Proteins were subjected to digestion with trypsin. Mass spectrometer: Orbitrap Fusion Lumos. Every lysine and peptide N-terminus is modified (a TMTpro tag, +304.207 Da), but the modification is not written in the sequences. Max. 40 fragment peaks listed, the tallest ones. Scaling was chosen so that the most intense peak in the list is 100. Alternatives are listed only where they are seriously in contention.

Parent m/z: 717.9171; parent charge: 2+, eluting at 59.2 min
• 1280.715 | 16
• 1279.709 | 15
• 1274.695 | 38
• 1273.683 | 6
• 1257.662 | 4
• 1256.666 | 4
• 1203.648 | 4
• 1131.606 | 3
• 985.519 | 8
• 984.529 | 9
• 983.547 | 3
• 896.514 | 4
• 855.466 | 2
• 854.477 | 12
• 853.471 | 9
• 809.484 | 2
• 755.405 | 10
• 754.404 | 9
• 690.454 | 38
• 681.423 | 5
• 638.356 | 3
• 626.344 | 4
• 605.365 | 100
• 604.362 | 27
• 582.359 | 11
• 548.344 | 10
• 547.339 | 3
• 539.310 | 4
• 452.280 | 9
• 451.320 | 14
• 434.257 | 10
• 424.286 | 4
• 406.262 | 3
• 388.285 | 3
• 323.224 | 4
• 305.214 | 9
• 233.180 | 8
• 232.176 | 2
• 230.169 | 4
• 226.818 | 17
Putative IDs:
* FSSQVMK (0.99)
PTMs: only the fixed ones
Precursor error: -0.1 ppm
Matched intensity: 19%
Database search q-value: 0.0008
Precursor neutral mass: 1433.820 Da
Cleavage: one end was not made by the enzyme
Residues the ladder does not order: none
Annotated peaks: 305.214 = cleaved tag | 424.286 = a1 | 451.320 = y1 | 452.280 = b1 | 539.310 = b2 | 582.359 = y2 | 626.344 = b3 | 681.423 = y3 | 754.404 = b4 | 809.484 = y4 | 853.471 = b5 | 896.514 = y5 | 983.547 = y6